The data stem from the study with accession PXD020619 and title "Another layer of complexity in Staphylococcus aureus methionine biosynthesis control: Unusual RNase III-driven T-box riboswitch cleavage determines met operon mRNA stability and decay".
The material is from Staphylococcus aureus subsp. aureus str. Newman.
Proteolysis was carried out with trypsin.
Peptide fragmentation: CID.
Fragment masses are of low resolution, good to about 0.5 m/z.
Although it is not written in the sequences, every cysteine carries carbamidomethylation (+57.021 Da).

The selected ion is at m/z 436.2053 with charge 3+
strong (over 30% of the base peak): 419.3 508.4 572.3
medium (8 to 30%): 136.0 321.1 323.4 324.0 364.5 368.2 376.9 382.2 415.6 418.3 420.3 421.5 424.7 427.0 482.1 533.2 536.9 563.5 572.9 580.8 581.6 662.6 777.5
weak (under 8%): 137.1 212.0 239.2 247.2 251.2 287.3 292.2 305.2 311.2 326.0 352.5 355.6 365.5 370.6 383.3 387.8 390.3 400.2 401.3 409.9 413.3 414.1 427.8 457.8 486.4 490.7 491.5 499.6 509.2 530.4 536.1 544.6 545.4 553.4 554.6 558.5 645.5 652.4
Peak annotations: 305.2 = y3 +SAK, 419.3 = y4 +N, 533.2 = y5 +N, 662.6 = y6 +E, 777.5 = y7 +D, 457.8 = y8²⁺ +H, 508.4 = y9²⁺ +T, 572.3 = y10²⁺ +K, 292.2 = b2 +YK, 530.4 = b4 +TH, 323.4 = b5²⁺ +D, 580.8 = b10²⁺, 287.3 = y3-H2O, 401.3 = y4-H2O, 563.5 = y10-H2O²⁺, 136.0 = imm(Y), 420.3 = y4 isotope
Rank 1: YKTHDENNSAK (prob. 0.99)
PTMs: none | Theoretical neutral mass: 1305.5949 Da | Mass error: -0.7 ppm | Bond coverage: 9 of 10 | Source protein: Small ribosomal subunit protein uS17 (rpsQ, A6QJ83) | Organism: Staphylococcus aureus | Precursor neutral mass: 1305.594 Da